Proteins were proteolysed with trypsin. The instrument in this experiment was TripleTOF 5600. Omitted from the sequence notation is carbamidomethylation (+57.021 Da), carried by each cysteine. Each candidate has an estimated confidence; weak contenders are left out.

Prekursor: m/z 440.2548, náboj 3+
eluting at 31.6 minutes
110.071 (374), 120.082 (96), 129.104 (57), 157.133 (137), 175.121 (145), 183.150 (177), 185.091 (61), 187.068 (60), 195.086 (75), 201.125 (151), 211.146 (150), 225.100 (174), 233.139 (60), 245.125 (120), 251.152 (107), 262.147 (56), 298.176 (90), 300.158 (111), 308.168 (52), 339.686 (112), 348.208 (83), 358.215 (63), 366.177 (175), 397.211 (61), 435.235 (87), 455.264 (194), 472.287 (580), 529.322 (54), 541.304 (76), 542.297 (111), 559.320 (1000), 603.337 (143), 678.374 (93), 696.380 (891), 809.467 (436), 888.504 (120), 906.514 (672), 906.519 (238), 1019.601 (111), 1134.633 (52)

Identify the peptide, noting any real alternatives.
IADLPLHSPLSR (99%)

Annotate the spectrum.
[(175.121, "y1"), (262.147, "y2"), (472.287, "y4"), (559.320, "y5"), (696.380, "y6"), (809.467, "y7"), (906.514, "y8"), (1019.601, "y9"), (1134.633, "y10"), (603.337, "y11^2"), (300.158, "b3"), (245.125, "y2-NH3"), (358.215, "y3-NH3"), (455.264, "y4-NH3"), (541.304, "y5-H2O"), (542.297, "y5-NH3"), (678.374, "y6-H2O"), (339.686, "y6-H2O^2"), (888.504, "y8-H2O"), (157.133, "a2"), (183.150, "int(LP-CO)"), (185.091, "int(SP)"), (201.125, "int(LS)"), (211.146, "int(LP)"), (225.100, "int(HS)"), (251.152, "int(LH)"), (298.176, "int(SPL)"), (397.211, "int(ADLP)"), (435.235, "int(PLHS)"), (110.071, "imm(H)")]

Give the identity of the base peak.
m/z 559.320 = y5; the last 5 residues (SPLSR), charge 1+.